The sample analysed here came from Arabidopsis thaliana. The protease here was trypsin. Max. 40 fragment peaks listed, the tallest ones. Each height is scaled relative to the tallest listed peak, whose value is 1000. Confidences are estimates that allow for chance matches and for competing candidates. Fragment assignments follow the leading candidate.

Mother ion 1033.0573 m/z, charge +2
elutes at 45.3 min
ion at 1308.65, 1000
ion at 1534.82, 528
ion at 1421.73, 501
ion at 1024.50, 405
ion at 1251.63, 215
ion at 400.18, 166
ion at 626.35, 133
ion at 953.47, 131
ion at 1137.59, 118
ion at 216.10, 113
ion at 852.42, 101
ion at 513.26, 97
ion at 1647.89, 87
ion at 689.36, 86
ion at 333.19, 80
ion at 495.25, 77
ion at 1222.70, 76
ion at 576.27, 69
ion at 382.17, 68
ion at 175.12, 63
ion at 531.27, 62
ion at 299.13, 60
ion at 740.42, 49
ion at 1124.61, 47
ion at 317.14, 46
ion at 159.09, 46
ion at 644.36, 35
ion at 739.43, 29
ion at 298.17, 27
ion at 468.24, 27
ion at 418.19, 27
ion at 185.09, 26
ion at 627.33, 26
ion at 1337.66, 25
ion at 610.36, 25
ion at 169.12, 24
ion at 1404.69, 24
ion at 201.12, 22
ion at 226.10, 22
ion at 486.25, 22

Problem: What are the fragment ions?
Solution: [(175.12, "y1+"), (333.19, "y3+"), (576.27, "y5+"), (689.36, "y6+"), (852.42, "y7+"), (953.47, "y8+"), (1024.50, "y9+"), (1137.59, "y10+"), (1251.63, "y11+"), (1308.65, "y12+"), (1421.73, "y13+"), (1534.82, "y14+"), (1647.89, "y15+"), (216.10, "b2+"), (317.14, "b3+"), (418.19, "b4+"), (531.27, "b5+"), (644.36, "b6+"), (1404.69, "y13-NH3+"), (299.13, "b3-H2O+"), (400.18, "b4-H2O+"), (513.26, "b5-H2O+"), (626.35, "b6-H2O+"), (627.33, "b6-NH3+"), (739.43, "b7-H2O+")]

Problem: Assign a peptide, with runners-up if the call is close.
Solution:
- TNTTILLGNIATYLNEGTR, strong, 90%

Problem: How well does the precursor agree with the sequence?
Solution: Calculated m/z: 1033.0498; error: +7.2 ppm.